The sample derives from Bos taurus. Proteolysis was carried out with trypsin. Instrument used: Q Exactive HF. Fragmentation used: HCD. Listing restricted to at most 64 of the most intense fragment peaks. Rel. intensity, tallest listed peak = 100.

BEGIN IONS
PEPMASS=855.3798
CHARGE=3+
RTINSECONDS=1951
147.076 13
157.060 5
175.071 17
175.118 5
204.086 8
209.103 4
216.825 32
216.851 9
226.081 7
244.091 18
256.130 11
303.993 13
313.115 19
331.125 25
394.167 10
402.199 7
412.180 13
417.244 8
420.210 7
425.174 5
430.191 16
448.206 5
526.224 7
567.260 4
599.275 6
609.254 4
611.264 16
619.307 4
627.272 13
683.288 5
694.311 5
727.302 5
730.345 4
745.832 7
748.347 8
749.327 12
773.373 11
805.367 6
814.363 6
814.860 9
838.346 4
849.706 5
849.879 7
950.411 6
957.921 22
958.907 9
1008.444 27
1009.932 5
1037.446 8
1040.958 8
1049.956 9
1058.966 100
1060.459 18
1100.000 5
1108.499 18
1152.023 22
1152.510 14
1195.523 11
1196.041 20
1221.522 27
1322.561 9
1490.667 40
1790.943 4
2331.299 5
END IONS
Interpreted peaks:
- 147.08: a2
- 157.06: b2-H2O
- 175.07: b2
- 175.12: y1
- 209.10: AH internal
- 244.09: b3-H2O
- 331.13: b4-H2O
- 417.24: y3
- 420.21: a5
- 430.19: b5-H2O
- 448.21: b5
- 611.26: y11^2+
- 619.31: y5
- 730.35: y6-H2O
- 745.83: y14^2+
- 748.35: y6
- 805.37: y15-H2O^2+
- 814.36: y15^2+
- 814.86: y15^2+ iso1
- 849.71: parent-NH3^3+
- 849.88: y16^2+
- 950.41: y8
- 957.92: y18^2+
- 1008.44: y19^2+
- 1037.45: y9
- 1049.96: y20-H2O^2+
- 1058.97: y20^2+
- 1100.00: y21-NH3^2+
- 1108.50: y21^2+
- 1152.02: y22^2+
- 1195.52: b24^2+
- 1221.52: y11
- 1322.56: y12
- 1490.67: y14
Matches:
  SSSSVTTSEAHPATPSSSDESDLER [almost certain]
Error: +0.7 ppm
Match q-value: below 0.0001
Source protein: Vasodilator-stimulated phosphoprotein (VASP, Q2TA49)
Position in protein: 325-349
Organism: Bos taurus
Order taken from the database: S8-E9, P12-A13, P15-S16, S18-D19, S21-D22, L23-E24